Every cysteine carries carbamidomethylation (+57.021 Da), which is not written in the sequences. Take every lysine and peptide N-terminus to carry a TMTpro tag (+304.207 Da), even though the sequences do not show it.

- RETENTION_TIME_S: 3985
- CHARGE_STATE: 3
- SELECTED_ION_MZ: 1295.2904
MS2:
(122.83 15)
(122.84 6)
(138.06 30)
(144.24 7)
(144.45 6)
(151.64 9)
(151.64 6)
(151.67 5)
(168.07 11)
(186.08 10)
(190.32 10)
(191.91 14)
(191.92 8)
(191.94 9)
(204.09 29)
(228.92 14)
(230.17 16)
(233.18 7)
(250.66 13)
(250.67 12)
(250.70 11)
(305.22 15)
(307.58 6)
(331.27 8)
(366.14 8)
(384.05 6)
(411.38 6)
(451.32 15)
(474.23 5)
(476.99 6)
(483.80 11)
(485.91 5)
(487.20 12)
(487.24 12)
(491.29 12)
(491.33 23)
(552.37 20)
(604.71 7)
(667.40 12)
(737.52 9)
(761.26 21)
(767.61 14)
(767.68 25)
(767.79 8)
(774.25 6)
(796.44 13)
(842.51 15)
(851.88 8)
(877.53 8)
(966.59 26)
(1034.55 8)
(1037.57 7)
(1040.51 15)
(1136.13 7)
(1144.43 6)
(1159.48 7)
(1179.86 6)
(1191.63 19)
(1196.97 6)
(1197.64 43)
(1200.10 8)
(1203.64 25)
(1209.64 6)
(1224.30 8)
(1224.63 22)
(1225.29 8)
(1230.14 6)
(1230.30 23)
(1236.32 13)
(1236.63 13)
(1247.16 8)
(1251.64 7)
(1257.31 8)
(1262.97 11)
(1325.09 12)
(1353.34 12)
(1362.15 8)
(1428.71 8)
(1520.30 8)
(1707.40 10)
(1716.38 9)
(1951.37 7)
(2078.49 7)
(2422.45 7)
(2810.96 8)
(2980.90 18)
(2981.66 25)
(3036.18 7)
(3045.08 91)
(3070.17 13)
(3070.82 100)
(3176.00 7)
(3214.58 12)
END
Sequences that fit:
- KNDGVKESSEST(ph)NT(ph)T(ph)IEDEDTK (30%)
- KNDGVKESSES(ph)TNT(ph)T(ph)IEDEDTK (15%)
- KNDGVKESS(ph)ESTNT(ph)T(ph)IEDEDTK (10%)
- KNDGVKES(ph)SESTNT(ph)T(ph)IEDEDTK (5%)
The doubt is over which residue is modified.
Precursor neutral mass: 3882.849 Da
What each peak is, taking the likeliest candidate: 451.32: y1 +K, 552.37: y2 +T, 667.40: y3 +D, 796.44: y4 +E, 1040.51: y6 +ED, 737.52: b1 +K, 966.59: b3 +ND, 483.80: b3^2, 842.51: b7^2, 1037.57: b11^2, 1236.63: y8-H3PO4, 877.53: b8-NH3^2, 1136.13: b13-H3PO4^2, 305.22: whole tag

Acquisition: Sample from Mus musculus. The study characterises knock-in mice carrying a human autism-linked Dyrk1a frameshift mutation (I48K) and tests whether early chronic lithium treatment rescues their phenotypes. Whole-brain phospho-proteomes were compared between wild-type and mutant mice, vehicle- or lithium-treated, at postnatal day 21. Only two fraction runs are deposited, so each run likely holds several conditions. Sample details: material: whole brain; time: postnatal day 21; extract: phosphopeptide immunoaffinity enrichment. The proteins underwent trypsin digestion. The instrument in this experiment was Orbitrap Fusion; ions were fragmented by HCD.